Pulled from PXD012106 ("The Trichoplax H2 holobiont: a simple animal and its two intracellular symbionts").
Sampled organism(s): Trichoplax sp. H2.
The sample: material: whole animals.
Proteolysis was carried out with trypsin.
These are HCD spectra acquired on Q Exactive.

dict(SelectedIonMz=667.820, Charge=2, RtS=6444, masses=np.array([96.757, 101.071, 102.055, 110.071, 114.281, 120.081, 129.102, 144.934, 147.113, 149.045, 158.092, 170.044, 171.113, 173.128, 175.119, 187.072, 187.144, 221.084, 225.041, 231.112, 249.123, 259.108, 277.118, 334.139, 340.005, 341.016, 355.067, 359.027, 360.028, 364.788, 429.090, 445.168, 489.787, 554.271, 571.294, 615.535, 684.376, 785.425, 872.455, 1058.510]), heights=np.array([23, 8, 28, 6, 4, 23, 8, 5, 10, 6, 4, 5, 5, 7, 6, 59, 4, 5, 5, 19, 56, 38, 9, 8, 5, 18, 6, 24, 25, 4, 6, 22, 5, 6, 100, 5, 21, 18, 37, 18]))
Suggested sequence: EFGESTLPNGQR (0.99)
PTMs: none; Theoretical neutral mass: 1333.6262 Da; Explained intensity: 66%; Protein: Stereocilin LRR domain-containing protein (TRIADDRAFT_63672, B3RPN8)
Assigned peaks:
- 175.12: y1+
- 571.29: y5+
- 684.38: y6+
- 785.43: y7+
- 872.46: y8+
- 277.12: b2+
- 334.14: b3+
- 158.09: y1-NH3+
- 554.27: y5-NH3+
- 259.11: b2-H2O+
- 445.17: b4-H2O+
- 102.06: a1+
- 249.12: a2+
- 187.07: internal GE
- 101.07: imm. Q
- 120.08: imm. F